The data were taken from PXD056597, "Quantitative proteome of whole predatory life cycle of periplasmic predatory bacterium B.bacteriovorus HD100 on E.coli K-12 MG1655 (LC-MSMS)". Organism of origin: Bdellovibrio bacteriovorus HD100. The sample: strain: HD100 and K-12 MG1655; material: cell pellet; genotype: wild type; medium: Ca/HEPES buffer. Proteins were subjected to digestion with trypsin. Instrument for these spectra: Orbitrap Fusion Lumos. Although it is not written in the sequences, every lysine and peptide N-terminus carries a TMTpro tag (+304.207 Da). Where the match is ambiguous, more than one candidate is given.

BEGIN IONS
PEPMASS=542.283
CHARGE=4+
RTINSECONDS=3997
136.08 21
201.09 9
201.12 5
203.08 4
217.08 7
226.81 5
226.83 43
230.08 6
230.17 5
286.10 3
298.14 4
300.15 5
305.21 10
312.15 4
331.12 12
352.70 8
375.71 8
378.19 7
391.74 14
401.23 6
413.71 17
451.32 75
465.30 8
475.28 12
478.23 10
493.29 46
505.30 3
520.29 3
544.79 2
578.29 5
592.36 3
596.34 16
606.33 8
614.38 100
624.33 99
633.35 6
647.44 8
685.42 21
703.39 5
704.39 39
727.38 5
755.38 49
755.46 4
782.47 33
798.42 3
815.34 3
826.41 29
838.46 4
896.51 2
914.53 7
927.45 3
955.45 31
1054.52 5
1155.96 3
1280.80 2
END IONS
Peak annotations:
* 136.08 = imm(Y)
* 201.09 = int(AE)
* 201.12 = int(VT)
* 203.08 = int(MA)
* 217.08 = int(TD)
* 230.08 = int(DN)
* 300.15 = int(AEV)
* 305.21 = tag ion
* 331.12 = int(TDN)
* 391.74 = y4^2+
* 451.32 = y1
* 465.30 = a2
* 475.28 = b2-H2O
* 493.29 = b2
* 596.34 = a3
* 614.38 = y2
* 624.33 = b3
* 685.42 = y3
* 727.38 = a4
* 755.38 = b4
* 782.47 = y4
* 798.42 = a5
* 826.41 = b5
* 896.51 = y5
* 955.45 = b6
* 1054.52 = b7
Leading candidate: STMMAEVTDNPAYK (confidence 99%)
PTMs: only the fixed ones | Formula: C81[13C]14H154N18[15N]4O30S2 | Theoretical neutral mass: 2165.0994 Da | Cleavages seen: 11 of 13 | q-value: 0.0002 | Species: Bdellovibrio bacteriovorus | Residues the ladder does not order: S1-T2, T8-D9